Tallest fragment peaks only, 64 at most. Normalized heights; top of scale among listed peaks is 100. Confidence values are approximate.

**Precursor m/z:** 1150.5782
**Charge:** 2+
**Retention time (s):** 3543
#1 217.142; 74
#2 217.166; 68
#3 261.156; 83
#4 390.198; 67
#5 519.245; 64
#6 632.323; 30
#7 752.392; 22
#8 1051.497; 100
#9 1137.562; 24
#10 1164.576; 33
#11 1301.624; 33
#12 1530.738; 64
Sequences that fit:
1. IATGEAGGITQHIGAYQIEEGGK 90%
Theoretical neutral mass: 2299.1444 Da
Error: -1.1 ppm
Explained intensity: 75%
Bonds covered: 8 of 22
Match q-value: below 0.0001
Protein's organism: Streptococcus mutans
Precursor neutral mass: 2299.142 Da
Matched peaks:
y(10): 1051.497
y(3): 261.156
y(4): 390.198
y(5): 519.245
y(14): 1530.738
y(11): 1164.576
y(12): 1301.624
y(6): 632.323
b(9)-H2O: 752.392

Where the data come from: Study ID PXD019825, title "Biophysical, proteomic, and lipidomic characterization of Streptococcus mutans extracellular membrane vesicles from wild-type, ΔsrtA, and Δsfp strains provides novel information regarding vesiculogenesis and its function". The sample analysed here came from Streptococcus mutans serotype C. Conditions of this sample: material: cytoplasmic membrane; medium: Terleckyj defined medium; genotype: srtA deletion. The protein sample was treated with trypsin for digestion. The mass spectrometer used for acquisition was Q Exactive HF.